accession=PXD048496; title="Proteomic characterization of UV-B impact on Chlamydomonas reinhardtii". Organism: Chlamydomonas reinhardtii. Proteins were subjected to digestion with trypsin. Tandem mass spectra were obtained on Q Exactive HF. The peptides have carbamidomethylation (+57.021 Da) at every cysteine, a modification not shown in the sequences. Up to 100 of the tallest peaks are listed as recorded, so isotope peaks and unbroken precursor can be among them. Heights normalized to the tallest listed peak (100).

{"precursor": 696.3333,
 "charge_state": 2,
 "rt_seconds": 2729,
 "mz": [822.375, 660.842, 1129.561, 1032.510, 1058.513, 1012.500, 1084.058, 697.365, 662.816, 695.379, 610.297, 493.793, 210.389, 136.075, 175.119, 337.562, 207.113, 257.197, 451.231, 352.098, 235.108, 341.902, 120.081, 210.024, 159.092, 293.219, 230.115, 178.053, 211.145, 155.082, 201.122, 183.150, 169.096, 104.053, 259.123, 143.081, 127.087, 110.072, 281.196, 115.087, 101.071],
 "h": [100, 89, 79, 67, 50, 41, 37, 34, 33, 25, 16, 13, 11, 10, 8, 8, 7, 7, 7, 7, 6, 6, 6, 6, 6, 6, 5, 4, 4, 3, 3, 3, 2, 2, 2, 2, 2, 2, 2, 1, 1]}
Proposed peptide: DFPPLPDGYGASR - probable
Formula: C63H90N16O20 | Monoisotopic mass: 1390.6517 Da | Error: +0.2 ppm | Backbone bonds with an ion: 5 of 12 | Organism: Chlamydomonas reinhardtii | Measured neutral mass: 1390.652 Da
Peak assignments:
m/z 175.119: y1
m/z 610.297: y6
m/z 822.375: y8
m/z 1032.510: y10
m/z 1129.561: y11
m/z 235.108: a2
m/z 183.150: int PL-CO
m/z 211.145: int PL
m/z 120.081: imm F
m/z 136.075: imm Y